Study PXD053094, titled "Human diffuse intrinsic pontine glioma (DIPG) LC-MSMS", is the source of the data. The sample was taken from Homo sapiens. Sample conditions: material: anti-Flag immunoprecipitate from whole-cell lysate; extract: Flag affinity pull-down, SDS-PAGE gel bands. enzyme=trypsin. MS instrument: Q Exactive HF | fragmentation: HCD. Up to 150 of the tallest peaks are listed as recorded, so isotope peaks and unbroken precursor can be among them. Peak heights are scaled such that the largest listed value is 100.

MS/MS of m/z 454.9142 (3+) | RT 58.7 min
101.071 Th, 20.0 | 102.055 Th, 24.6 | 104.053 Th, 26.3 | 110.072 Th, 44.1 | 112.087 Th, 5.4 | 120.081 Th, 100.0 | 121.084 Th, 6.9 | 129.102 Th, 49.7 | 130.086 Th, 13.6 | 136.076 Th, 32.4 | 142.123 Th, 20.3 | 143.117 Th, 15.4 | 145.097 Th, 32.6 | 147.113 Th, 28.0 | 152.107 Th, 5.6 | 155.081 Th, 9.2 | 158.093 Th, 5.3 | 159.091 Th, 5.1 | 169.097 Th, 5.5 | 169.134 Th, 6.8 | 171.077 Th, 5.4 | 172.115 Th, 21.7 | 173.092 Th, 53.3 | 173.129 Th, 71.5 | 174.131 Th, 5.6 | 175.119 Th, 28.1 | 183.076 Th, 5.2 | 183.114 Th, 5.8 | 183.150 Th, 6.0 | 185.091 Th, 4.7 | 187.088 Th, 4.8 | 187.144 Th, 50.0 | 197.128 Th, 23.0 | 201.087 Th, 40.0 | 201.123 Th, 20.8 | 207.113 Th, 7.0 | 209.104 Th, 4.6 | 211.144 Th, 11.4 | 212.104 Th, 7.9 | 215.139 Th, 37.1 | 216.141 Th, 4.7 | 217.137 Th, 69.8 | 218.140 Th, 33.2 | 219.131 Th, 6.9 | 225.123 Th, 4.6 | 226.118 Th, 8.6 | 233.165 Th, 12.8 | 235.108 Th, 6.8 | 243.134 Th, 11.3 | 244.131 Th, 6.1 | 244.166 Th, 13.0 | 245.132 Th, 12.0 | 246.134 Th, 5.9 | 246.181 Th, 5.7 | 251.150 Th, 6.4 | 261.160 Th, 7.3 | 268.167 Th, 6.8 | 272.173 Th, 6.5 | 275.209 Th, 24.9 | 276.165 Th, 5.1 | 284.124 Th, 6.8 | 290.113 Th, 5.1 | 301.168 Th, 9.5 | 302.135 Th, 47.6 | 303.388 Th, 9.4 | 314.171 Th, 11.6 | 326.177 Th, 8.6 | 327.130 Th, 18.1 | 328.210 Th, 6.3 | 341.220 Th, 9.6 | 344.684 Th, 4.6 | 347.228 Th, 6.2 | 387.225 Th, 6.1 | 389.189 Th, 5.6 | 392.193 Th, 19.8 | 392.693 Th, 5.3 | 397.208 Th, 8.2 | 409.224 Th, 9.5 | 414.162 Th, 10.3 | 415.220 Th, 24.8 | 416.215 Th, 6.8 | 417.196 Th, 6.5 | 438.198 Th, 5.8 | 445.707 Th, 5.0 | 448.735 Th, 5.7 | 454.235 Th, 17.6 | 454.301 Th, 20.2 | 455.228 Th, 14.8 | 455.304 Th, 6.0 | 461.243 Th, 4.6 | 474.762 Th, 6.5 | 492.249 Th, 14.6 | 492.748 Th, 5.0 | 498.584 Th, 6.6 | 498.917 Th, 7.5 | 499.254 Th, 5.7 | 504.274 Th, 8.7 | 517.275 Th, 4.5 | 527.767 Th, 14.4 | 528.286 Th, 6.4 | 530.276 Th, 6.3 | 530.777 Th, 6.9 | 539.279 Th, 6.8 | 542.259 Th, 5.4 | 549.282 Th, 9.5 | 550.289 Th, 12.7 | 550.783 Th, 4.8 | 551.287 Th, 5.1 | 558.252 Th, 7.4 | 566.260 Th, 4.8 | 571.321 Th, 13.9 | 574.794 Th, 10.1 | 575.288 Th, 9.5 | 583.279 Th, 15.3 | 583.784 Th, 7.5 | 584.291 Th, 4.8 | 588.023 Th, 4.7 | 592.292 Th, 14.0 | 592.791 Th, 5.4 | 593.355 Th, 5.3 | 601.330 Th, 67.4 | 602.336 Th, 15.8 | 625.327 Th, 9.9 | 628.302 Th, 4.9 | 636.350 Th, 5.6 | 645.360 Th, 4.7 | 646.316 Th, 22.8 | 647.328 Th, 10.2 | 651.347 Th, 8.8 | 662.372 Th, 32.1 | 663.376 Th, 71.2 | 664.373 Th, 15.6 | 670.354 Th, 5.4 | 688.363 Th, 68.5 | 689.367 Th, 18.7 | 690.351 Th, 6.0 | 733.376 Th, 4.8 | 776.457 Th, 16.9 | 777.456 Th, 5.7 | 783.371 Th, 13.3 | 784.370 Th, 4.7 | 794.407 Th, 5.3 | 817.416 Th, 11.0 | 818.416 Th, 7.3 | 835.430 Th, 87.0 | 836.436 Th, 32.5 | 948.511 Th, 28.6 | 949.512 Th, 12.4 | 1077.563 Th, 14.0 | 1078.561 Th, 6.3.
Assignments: 120.08 -> immonium F, 835.43 -> y7, 688.36 -> y6, 601.33 -> y5, 187.14 -> a2, 129.10 -> y1-H2O, 302.14 -> internal-TAE, 215.14 -> b2, 836.44 -> y7 isotope, 948.51 -> y8, 147.11 -> y1, 275.21 -> y2, 415.22 -> b4, 102.06 -> immonium E, 197.13 -> b2-H2O, 689.37 -> y6 isotope, 327.13 -> internal-PND, 602.34 -> y5 isotope, 455.23 -> internal-PNDK, 1077.56 -> y9, 130.09 -> y1-NH3, 949.51 -> y8 isotope, 314.17 -> internal-AEI, 817.42 -> y7-H2O, 414.16 -> internal-SPND, 574.79 -> y10(2+), 625.33 -> y11(2+), 301.17 -> y5(2+), 504.27 -> y4, 397.21 -> b4-H2O, 818.42 -> y7-H2O isotope, 121.08 -> immonium F isotope, 530.78 -> y9-NH3(2+), 284.12 -> internal-TAE-H2O, 268.17 -> b3-H2O, 539.28 -> y9(2+), 474.76 -> y8(2+), 1078.56 -> y9 isotope, 530.28 -> y9-H2O(2+), 244.13 -> y4-NH3(2+), 387.23 -> a4, 670.35 -> y6-H2O, 216.14 -> b2 isotope, 344.68 -> y6(2+), 461.24 -> internal-AEIF
Candidate: ITAEIFSPNDKK, almost certain
Cleavages seen: 10 of 11 | Protein's organism: Homo sapiens | Observed mass: 1361.721 Da | Residues the ladder does not order: N9-D10